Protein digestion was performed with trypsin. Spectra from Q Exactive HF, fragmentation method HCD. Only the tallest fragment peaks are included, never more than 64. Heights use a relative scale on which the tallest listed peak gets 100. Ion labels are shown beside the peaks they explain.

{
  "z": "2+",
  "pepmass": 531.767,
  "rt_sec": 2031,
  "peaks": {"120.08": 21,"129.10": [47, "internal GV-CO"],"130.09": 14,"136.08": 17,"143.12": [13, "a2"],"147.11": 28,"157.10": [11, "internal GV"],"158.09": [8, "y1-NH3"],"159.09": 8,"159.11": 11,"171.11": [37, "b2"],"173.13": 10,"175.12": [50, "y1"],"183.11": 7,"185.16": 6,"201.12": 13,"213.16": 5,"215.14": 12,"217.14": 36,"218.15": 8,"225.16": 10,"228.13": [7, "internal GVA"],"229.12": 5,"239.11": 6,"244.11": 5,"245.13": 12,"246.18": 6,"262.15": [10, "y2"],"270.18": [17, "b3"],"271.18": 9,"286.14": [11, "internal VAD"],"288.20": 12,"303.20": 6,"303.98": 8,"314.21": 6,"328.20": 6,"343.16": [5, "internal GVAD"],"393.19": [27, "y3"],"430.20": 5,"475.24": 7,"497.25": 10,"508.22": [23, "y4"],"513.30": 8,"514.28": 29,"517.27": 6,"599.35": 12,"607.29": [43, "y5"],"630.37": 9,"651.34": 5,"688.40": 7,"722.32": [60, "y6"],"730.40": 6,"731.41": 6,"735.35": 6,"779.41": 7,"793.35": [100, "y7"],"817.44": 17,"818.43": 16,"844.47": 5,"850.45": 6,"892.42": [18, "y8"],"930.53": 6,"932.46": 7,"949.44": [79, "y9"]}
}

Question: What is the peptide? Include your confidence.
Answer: IGVADVDMSR
Estimated confidence: very strong
Other contenders: nothing close

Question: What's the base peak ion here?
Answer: Identity of m/z 793.35: y7 - the last 7 residues (ADVDMSR), charge 1+.